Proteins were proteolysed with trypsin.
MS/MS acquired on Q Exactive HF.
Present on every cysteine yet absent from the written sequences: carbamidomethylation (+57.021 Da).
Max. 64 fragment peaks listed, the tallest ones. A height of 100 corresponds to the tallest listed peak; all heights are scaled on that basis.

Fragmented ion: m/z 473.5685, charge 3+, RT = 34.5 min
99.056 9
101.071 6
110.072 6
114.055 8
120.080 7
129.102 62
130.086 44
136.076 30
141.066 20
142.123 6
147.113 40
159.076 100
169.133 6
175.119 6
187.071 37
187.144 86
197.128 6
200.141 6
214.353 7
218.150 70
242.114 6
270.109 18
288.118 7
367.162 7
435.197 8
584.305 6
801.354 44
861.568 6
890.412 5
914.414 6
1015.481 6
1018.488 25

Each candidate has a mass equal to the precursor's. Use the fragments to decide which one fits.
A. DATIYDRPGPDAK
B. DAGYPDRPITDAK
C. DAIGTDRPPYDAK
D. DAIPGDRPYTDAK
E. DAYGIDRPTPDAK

A: DATIYDRPGPDAK.

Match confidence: secure
Peak identities: {"129.102": "y1-H2O", "130.086": "y1-NH3", "136.076": "imm(Y)", "147.113": "y1", "159.076": "a2", "187.071": "b2", "200.141": "y2-H2O", "218.150": "y2", "270.109": "b3-H2O", "288.118": "b3", "367.162": "internal-PGPD", "435.197": "internal-YDR", "584.305": "y6", "1018.488": "y9"}